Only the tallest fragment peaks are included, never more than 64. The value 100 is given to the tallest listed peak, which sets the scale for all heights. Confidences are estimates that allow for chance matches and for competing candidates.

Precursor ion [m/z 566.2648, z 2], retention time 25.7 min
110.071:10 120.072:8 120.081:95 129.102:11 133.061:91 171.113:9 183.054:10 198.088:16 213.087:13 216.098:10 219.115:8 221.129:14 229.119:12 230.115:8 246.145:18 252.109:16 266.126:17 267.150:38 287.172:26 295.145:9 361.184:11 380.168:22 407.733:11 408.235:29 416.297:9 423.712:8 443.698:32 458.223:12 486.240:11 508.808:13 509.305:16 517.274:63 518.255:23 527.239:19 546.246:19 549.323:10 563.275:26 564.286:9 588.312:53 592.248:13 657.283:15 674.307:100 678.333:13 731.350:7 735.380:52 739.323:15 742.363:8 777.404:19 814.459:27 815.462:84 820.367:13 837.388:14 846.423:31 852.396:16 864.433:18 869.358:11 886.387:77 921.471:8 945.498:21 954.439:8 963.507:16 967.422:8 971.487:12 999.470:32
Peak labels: 110.071 -> imm. H; 120.081 -> imm. F; 133.061 -> y1; 213.087 -> int PD; 229.119 -> y2-NH3; 246.145 -> y2; 252.109 -> int NH; 266.126 -> int HQ; 267.150 -> a2; 295.145 -> b2; 380.168 -> int NHQ; 443.698 -> b7(2+); 458.223 -> y4; 518.255 -> a4; 527.239 -> int FNHQ; 546.246 -> b4; 657.283 -> b5-NH3; 674.307 -> b5; 820.367 -> y7-NH3; 837.388 -> y7; 869.358 -> b7-NH3; 886.387 -> b7; 967.422 -> y8-NH3; 999.470 -> b8
Suggested sequence: FFNHQPDLN
Assignment confidence: 0.98
Theoretical neutral mass: 1130.5145 Da
Intensity explained: 49%
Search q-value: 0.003
Protein: maltose alpha-D-glucosyltransferase (treS, A0A0D8FYM6)
Residues the ladder does not order: N3-H4, P6-D7

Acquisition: The sample derives from Ferrimicrobium acidiphilum DSM 19497. Conditions of this sample: strain: DSM 19497; material: cells. Digested with trypsin. Instrument: Orbitrap Fusion, HCD.